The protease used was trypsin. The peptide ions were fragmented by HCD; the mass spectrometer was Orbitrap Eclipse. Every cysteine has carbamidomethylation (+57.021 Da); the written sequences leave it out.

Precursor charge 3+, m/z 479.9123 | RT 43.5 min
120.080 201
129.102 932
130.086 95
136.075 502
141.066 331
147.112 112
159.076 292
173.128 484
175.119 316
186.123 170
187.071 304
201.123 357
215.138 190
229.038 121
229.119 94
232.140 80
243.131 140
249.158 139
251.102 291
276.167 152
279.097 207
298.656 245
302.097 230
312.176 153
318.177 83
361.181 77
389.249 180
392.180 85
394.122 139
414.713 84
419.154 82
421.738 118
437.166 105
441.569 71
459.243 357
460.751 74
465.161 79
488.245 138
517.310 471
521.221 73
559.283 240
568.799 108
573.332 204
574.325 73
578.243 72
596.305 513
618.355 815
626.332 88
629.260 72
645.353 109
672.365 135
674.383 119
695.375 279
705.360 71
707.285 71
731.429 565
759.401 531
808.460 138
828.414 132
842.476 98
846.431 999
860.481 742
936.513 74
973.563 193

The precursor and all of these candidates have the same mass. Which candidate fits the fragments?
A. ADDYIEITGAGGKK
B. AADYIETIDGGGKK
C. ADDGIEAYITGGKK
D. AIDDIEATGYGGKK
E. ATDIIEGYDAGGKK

Option A: ADDYIEITGAGGKK.

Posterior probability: 99%
Fragment matches: 129.102: y1-18, 130.086: y1-17, 136.075: immonium Y, 147.112: y1, 159.076: a2, 187.071: b2, 302.097: b3, 389.249: y4, 392.180: int. DYI, 394.122: int. DDY, 421.738: y9-18(2+), 437.166: a4, 465.161: b4, 517.310: y6, 521.221: int. DYIE, 578.243: b5, 618.355: y7, 626.332: y12(2+), 707.285: b6, 842.476: y9-18, 860.481: y9, 973.563: y10